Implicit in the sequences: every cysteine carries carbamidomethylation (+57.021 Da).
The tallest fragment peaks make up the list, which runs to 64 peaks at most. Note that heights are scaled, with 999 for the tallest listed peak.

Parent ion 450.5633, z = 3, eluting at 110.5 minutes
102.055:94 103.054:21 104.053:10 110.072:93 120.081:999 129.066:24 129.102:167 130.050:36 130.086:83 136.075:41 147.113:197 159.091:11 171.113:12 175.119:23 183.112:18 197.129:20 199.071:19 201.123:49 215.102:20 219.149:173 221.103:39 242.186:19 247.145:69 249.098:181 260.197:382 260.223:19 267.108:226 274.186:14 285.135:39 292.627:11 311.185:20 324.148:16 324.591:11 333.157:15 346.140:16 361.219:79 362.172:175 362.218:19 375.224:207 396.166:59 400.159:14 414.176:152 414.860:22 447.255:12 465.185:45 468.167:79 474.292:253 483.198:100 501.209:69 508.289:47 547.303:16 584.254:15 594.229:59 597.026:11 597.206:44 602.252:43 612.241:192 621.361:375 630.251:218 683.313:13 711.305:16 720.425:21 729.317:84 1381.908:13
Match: EHFSEVFVDLK
How sure: firm
Modifications: none; Molecular formula: C63H92N14O19; Cleavages seen: 9 of 10; Taxon: Homo sapiens; Measured neutral mass: 1348.668 Da
Explained peaks: a(1) at 102.055, Imm-H at 110.072, Imm-F at 120.081, y(1)-H2O at 129.102, y(1)-NH3 at 130.086, y(1) at 147.113, int VD at 215.102, int VF-CO at 219.149, y(2)-H2O at 242.186, int VF at 247.145, b(2)-H2O at 249.098, y(2) at 260.197, b(2) at 267.108, int HF at 285.135, y(5)(2+) at 311.185, int FVD at 362.172, y(3) at 375.224, b(3)-H2O at 396.166, b(3) at 414.176, y(4) at 474.292, b(4)-H2O at 483.198, b(4) at 501.209, b(5)-H2O at 612.241, y(5) at 621.361, b(5) at 630.251, b(6)-H2O at 711.305, y(6) at 720.425, b(6) at 729.317

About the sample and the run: This one is from Homo sapiens. Sample conditions: material: peripheral blood mononuclear cell nuclear extract; treatment: none (nuclear proteome); extract: nuclear extract, FASP digest; method: label-free, SAX fractionation; fraction: SAX pH 4. The enzyme used for digestion was trypsin. Fragmentation by HCD.